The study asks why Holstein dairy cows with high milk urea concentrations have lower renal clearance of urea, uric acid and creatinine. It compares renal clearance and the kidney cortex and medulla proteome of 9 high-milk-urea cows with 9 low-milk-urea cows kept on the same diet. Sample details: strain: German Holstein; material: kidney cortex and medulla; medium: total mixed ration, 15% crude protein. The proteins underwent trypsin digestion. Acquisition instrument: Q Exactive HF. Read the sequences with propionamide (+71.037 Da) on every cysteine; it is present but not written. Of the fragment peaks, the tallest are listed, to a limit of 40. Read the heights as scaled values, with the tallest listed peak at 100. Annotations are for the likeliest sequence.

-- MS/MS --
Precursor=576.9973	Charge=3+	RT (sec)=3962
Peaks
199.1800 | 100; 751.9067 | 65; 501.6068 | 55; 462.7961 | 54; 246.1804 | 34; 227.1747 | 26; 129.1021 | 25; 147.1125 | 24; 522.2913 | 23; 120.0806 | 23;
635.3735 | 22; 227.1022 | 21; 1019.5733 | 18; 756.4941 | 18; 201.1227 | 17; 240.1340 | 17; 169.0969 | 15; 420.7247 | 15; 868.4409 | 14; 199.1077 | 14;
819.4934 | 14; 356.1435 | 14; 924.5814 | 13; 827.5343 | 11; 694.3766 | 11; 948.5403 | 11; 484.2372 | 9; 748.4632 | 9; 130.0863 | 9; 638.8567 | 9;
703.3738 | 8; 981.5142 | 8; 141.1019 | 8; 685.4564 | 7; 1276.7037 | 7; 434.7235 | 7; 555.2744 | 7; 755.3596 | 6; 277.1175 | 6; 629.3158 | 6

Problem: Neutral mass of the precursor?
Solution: Neutral mass = 3 × (m/z − 1.00728) = 1727.970 Da.

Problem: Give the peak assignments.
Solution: y1+ +K (147.1125), y2+ +V (246.1804), y4+ +FE (522.2913), y5+ +L (635.3735), y6+ +L (748.4632), y7+ +A (819.4934), y8+ +E (948.5403), y9+ +A (1019.5733), y11+ +EK (1276.7037), y11++ (638.8567), y12++ +E (703.3738), y13++ +P (751.9067), y13+++ (501.6068), b2+ +LL (227.1747), b9+ (981.5142), y1-H2O+ (129.1021), y1-NH3+ (130.0863), y12-H2O++ (694.3766), a2+ (199.1800), internal-PE-CO (199.1077), internal-PE (227.1022), internal-FE (277.1175), internal-PEE (356.1435), internal-PEEK (484.2372), internal-PEEKA (555.2744), imm. F (120.0806)

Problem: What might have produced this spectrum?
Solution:
1. LLPEEKAEALLFEVK, 99%